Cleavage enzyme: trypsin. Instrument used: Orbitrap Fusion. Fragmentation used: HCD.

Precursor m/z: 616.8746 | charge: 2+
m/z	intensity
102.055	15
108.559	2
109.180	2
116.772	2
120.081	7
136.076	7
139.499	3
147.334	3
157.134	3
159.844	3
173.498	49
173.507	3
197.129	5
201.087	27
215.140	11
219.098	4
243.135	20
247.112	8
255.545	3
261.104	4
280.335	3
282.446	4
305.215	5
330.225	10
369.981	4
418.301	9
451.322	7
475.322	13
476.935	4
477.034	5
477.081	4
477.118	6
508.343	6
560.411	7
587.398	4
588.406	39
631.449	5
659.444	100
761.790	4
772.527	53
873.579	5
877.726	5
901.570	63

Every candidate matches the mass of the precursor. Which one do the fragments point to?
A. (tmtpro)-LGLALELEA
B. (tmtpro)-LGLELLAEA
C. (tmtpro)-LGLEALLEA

Choice A, (tmtpro)-LGLALELEA. Matched b and y ions by option: 7 for A, 4 for B and 5 for C.

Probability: 99%
Assignments: 219.098 (y2 +EA), 418.301 (b1 +(tmtpro)-L), 475.322 (b2 +G), 588.406 (b3 +L), 659.444 (b4 +A), 772.527 (b5 +L), 901.570 (b6 +E), 201.087 (y2-H2O), 560.411 (a3), 631.449 (a4), 873.579 (a6), 215.140 (int(LE-CO)), 243.135 (int(LE)), 102.055 (imm E), 305.215 (cleaved tag)